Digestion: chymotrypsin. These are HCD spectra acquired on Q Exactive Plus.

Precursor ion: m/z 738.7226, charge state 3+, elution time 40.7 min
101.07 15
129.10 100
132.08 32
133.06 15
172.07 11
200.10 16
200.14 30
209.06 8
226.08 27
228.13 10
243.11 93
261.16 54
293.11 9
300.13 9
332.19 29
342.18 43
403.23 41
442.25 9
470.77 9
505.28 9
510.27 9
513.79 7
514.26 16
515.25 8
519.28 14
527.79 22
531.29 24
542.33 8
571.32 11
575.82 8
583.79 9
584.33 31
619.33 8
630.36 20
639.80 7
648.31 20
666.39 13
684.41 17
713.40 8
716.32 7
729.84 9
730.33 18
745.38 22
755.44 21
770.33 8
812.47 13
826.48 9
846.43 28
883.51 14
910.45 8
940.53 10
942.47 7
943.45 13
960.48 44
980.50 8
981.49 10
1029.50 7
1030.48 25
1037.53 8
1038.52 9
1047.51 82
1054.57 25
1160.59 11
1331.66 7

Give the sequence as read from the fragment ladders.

Neutral precursor mass: 2213.146 Da, from m/z 738.7226 at charge 3+.

In the y series, reading runs from the C-terminus and begins at water plus a proton (19.018):
y1 133.06: +114.04 = N
y2 261.16: +128.10 = K
y3 332.19: +71.03 = A
y4 403.23: +71.04 = A
y5 531.29: +128.06 = Q
y6 630.36: +99.07 = V
y7 745.38: +115.02 = D
y8 846.43: +101.05 = T
y9 960.48: +114.05 = N
y10 1047.51: +87.03 = S
y11 1160.59: +113.08 = L/I
y13 1331.66: +171.07 = a mass that would fit G + N
The gap from the last y ion to the whole peptide (MH+) is 882.49, which corresponds to residues left unassigned

With a proton (1.007) as the starting point, the b ladder from the N-terminus reads:
b2 243.11: +242.10 = a mass that would fit N + Q
b3 342.18: +99.07 = V
b5 571.32: +229.14 = a mass that would fit K + T
b6 684.41: +113.09 = L/I
b7 755.44: +71.03 = A
b8 883.51: +128.07 = Q
b9 940.53: +57.02 = G
b10 1054.57: +114.04 = N

These singly charged ions give only part of the sequence: (242.10 Da)V(229.14 Da)LAQGNLSNTDVQAAKN. L = Leu or Ile.

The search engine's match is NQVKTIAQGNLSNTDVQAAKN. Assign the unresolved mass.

242.10: NQ, 242.102 by calculation
229.14: KT, 229.143 by calculation
Whole peptide: calculated 2213.140 Da, measured 2213.146.

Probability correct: 0.99
Fragment ions: b2 (243.11), y10 (1047.51), y2 (261.16), y9 (960.48), b3 (342.18), y4 (403.23), b11^2 (584.33), internal AK (200.14), y3 (332.19), y8 (846.43), b2-NH3 (226.08), b10 (1054.57), y10-NH3 (1030.48), y5 (531.29), b10^2 (527.79), y7 (745.38), b7 (755.44), y6 (630.36), b6 (684.41), internal AQ (200.10), y5-NH3 (514.26), y1 (133.06), imm. Q (101.07), b8 (883.51), b10-NH3^2 (519.28), b6-H2O (666.39), y9-NH3 (943.45), y11 (1160.59), b5 (571.32), internal GN (172.07), b9 (940.53), internal QV (228.13), b9^2 (470.77), internal QGN (300.13), b8^2 (442.25), y10-H2O^2 (515.25), b11-NH3^2 (575.82), b12-NH3^2 (619.33), b10-NH3 (1037.53), y9-H2O (942.47), y13 (1331.66), y10-H2O (1029.50)